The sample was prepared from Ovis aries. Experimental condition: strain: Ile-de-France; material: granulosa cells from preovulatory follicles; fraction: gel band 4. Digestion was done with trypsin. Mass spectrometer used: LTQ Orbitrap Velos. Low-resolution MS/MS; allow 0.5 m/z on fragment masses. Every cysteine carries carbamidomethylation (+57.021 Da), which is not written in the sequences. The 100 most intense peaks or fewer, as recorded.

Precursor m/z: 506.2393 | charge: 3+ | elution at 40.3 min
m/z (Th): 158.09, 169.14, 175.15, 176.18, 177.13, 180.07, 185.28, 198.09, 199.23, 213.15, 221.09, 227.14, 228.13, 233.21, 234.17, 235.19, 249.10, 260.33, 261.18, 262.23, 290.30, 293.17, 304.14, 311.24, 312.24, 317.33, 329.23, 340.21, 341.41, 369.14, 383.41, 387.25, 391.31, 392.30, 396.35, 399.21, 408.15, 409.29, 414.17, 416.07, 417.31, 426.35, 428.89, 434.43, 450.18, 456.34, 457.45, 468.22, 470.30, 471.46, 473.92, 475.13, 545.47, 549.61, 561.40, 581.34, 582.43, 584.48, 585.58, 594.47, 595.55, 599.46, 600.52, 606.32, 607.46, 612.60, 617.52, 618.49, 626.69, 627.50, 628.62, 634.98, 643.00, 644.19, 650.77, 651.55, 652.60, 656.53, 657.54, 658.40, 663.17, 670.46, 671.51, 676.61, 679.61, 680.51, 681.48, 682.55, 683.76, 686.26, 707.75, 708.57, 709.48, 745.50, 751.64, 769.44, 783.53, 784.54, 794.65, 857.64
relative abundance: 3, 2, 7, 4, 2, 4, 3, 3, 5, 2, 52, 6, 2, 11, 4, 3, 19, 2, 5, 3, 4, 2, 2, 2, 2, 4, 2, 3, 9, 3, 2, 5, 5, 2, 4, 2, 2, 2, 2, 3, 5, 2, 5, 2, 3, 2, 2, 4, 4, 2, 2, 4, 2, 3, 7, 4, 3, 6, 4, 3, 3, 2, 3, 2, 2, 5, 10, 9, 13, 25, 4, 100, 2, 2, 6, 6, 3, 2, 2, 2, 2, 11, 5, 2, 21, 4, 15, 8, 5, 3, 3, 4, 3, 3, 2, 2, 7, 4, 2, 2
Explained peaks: 634.98 [y10++], 221.09 [a2], 249.10 [b2], 175.15 [y1], 581.34 [y4], 304.14 [y2]
Putative peptide: TFFDAPEKNYER (0.99)
PTMs: none; Calculated monoisotopic mass: 1515.6994 Da; Intensity explained: 31%; Measured neutral mass: 1515.696 Da; Residues the ladder does not order: T1-F2, F3-K8, N9-Y10